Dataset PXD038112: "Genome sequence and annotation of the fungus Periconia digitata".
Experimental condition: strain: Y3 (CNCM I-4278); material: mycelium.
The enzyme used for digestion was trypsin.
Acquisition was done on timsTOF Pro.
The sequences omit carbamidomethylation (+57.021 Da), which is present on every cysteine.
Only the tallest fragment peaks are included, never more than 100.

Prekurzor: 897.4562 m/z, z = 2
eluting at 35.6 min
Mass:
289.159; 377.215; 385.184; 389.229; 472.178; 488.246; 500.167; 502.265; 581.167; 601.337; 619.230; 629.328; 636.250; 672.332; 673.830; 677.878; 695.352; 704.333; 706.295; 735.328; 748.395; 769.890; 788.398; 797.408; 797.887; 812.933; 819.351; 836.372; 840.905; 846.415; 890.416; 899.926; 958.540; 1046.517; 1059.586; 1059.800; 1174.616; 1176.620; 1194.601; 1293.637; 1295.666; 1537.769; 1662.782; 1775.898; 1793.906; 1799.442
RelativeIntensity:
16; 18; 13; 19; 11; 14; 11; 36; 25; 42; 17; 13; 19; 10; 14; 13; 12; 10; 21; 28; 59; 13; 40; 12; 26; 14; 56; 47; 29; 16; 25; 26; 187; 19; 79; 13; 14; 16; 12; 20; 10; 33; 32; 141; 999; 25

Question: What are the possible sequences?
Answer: ISGFNTDTPLFVNVGGR
Estimated probability: 0.99
Lower-ranked matches: none close

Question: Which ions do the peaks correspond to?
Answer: 289.16 [y3] | 502.27 [y5] | 601.34 [y6] | 748.40 [y7] | 958.54 [y9] | 1059.59 [y10] | 1174.62 [y11] | 695.35 [y13(2+)] | 797.41 [y15(2+)] | 840.91 [y16(2+)] | 735.33 [b7] | 836.37 [b8] | 1046.52 [b10] | 629.33 [y12-H2O(2+)] | 788.40 [y15-H2O(2+)] | 1662.78 [y16-H2O] | 819.35 [b8-NH3] | 1793.91 [prec]

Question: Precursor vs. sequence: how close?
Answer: theoretical_mz=897.4627; error=-7.2 ppm.